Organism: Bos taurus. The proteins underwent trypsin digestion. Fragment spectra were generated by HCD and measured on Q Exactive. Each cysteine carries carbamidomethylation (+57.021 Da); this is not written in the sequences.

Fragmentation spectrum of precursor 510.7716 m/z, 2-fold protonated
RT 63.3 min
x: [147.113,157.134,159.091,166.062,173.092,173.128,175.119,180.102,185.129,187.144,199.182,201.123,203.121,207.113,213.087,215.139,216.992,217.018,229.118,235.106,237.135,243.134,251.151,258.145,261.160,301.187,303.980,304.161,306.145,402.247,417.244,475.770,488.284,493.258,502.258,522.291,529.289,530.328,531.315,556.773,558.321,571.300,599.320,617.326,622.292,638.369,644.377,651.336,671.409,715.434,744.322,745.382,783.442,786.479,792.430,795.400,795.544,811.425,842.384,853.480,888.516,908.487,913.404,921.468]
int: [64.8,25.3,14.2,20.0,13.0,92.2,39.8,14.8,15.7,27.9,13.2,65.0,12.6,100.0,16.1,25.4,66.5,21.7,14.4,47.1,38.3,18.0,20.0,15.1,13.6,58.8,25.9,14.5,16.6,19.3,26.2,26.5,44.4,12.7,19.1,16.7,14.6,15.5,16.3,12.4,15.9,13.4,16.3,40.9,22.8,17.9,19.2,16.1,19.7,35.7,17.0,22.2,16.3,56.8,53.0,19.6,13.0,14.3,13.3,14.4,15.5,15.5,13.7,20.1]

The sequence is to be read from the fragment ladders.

The precursor's neutral mass is 1019.529 Da, given m/z 510.7716 and charge 2+.

y series, C-terminal end first, starting from the mass of water plus a proton (19.018):
y1 175.119: +156.101 = R
y2 304.161: +129.042 = E
y3 417.244: +113.083 = L/I
y4 530.328: +113.084 = L/I
y6 792.430: +262.102 = possibly D + F (order not shown)
y7 921.468: +129.038 = E
Whole peptide (MH+) minus the last y ion: 99.07 = V

That gives VE<262.102>LLER; these steps do not settle the rest. Mass does not tell L from I, so L stands for either.

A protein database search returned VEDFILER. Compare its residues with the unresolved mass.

Gap 262.102 -> DF (262.095)
The whole peptide comes to 1019.529 Da, against 1019.529 measured.

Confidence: very high
Annotated peaks: 175.119 y1, 304.161 y2, 417.244 y3, 530.328 y4, 792.430 y6, 921.468 y7, 229.118 b2, 201.123 a2, 502.258 precursor-17^2
Probable co-eluting peptide: VGGHAAEYGAEALER [z=3] - 488.284 y4, 617.326 y5, 622.292 b7, 745.382 y7, 842.384 b9